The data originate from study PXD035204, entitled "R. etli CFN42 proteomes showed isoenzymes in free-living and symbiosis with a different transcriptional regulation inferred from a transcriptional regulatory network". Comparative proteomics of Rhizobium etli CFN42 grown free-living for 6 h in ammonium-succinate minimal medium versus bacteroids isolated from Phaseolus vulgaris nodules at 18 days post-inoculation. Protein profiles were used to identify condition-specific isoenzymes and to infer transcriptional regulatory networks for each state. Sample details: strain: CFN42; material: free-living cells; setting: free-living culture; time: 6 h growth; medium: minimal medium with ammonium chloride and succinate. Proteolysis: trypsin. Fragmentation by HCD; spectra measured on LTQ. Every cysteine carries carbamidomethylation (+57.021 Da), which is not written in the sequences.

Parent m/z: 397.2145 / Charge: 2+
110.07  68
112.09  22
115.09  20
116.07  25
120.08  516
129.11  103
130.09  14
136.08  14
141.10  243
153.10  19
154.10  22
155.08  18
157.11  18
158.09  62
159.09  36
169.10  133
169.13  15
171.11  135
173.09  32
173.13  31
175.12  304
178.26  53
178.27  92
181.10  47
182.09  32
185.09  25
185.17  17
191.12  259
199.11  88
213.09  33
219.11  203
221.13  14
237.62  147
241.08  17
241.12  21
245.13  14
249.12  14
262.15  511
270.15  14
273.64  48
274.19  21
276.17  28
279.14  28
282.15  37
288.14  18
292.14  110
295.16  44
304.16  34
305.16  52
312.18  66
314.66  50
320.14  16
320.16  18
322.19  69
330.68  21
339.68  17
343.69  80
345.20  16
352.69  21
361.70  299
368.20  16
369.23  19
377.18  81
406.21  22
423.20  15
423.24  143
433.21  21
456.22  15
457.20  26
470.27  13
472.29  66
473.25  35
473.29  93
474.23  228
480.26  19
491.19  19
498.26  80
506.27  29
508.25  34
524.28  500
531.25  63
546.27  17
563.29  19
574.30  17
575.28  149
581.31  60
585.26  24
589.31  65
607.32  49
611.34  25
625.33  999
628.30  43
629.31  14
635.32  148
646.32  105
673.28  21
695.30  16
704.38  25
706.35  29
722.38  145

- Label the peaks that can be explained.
  y1 at 175.12, y2 at 322.19, y3 at 423.24, y4 at 524.28, y5 at 625.33, y6 at 722.38, y6^2 at 361.70, b2 at 169.10, b3 at 270.15, y1-H2O at 157.11, y1-NH3 at 158.09, y2-NH3 at 305.16, y3-NH3 at 406.21, y4-H2O at 506.27, y5-H2O at 607.32, y5-H2O^2 at 304.16, y6-H2O at 704.38, y6-H2O^2 at 352.69, a2 at 141.10, internal-PT-CO at 171.11, internal-PT-H2O at 181.10, internal-PT at 199.11, internal-TF-CO at 221.13, internal-TF at 249.12, immonium R-NH3 at 112.09, immonium F at 120.08

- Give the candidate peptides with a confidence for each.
  1. APTTTFR, very high

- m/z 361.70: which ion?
  mz=361.70; ion=y6^2; description=the last 6 residues (PTTTFR), charge 2+

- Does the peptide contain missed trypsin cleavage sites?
  None were missed.

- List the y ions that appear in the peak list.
  y1, y2, y3, y4, y5 and y6.

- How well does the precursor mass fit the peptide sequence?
  From the calculated m/z, 397.2138, an error of +1.8 ppm follows.